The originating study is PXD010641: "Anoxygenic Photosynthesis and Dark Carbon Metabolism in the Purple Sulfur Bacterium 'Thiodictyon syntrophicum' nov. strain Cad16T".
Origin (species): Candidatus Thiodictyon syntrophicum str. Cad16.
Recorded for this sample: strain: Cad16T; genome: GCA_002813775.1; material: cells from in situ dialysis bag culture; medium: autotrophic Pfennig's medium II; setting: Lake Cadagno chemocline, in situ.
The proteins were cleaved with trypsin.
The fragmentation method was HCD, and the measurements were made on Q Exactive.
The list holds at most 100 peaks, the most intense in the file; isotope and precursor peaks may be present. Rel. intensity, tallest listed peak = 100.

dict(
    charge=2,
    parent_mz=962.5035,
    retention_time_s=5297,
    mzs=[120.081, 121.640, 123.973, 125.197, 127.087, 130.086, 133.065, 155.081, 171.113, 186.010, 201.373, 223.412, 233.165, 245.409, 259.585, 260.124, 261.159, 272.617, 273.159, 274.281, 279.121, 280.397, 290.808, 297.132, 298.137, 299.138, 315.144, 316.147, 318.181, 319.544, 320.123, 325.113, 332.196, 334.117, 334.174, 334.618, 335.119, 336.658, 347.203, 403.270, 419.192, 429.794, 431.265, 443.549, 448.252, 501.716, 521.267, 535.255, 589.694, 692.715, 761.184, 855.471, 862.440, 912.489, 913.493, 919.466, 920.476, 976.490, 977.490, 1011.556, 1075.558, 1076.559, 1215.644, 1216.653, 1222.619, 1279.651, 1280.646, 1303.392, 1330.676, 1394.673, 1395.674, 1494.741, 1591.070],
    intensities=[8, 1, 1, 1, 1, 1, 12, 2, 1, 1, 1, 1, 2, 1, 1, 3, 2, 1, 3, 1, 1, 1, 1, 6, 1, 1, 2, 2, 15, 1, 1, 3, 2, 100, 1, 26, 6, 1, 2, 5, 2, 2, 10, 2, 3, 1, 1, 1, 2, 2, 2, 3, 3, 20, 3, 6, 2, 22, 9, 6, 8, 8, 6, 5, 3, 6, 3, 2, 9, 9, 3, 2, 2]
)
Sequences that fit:
1. VAFLVDGFVGGPGM(+15.99)ITTAR, secure
PTMs: oxidation on M14
Formula: C87H138N22O25S
Precursor error: +0.0 ppm
Share of listed intensity explained: 47%
Cleavages seen: 12 of 18
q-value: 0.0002
Source protein: Ribulose bisphosphate carboxylase (cbbM, H9ZYN0)
Position in protein: 260-278
Order not fixed by the main ion series: V1-A2, P12-I15, T17-R19
Fragment annotation: [(976.49, "y10"), (912.49, "y10-CH4SO"), (318.18, "b3"), (431.27, "b4"), (1394.67, "y14"), (1330.68, "y14-CH4SO"), (977.49, "y10+i"), (1075.56, "y11"), (1076.56, "y11+i"), (120.08, "imm F"), (1279.65, "y13"), (1215.64, "y13-CH4SO"), (1011.56, "y11-CH4SO"), (919.47, "y9"), (403.27, "a4"), (1216.65, "y13-CH4SO+i"), (448.25, "y4"), (855.47, "y9-CH4SO"), (862.44, "y8"), (913.49, "y10-CH4SO+i"), (1280.65, "y13+i"), (1395.67, "y14+i"), (1222.62, "y12"), (332.20, "internal AFL"), (920.48, "y9+i"), (419.19, "internal VDGF"), (347.20, "y3"), (171.11, "b2"), (320.12, "internal DGF")]